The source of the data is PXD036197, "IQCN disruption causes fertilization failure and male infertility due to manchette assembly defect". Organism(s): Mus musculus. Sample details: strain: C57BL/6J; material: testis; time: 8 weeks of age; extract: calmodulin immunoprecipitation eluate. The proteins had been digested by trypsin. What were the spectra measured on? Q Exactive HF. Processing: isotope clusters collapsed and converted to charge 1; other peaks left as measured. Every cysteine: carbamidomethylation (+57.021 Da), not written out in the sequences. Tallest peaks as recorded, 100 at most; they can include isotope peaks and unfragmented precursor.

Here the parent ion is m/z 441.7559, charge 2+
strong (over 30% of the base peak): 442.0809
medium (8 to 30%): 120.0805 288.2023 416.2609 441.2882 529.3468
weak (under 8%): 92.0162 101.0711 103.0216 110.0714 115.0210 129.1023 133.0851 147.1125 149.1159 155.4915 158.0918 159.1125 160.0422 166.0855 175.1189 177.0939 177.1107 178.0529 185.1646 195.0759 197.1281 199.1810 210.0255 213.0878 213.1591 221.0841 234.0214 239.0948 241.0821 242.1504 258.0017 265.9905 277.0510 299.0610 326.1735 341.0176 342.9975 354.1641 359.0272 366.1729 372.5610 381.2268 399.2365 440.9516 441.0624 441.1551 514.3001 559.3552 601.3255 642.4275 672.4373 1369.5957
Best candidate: [-17.0265]-QELLQLR
ID confidence: very high
Precursor mass error: +0.2 ppm | Cleavages seen: 5 of 6 | Precursor neutral mass: 881.497 Da
Assignments: 101.07 (imm Q); 158.09 (y1-NH3); 175.12 (y1); 213.09 (a2); 241.08 (b2); 242.15 (internal-LQ); 288.20 (y2); 326.17 (a3); 354.16 (b3); 399.24 (y3-NH3); 416.26 (y3); 529.35 (y4); 642.43 (y5)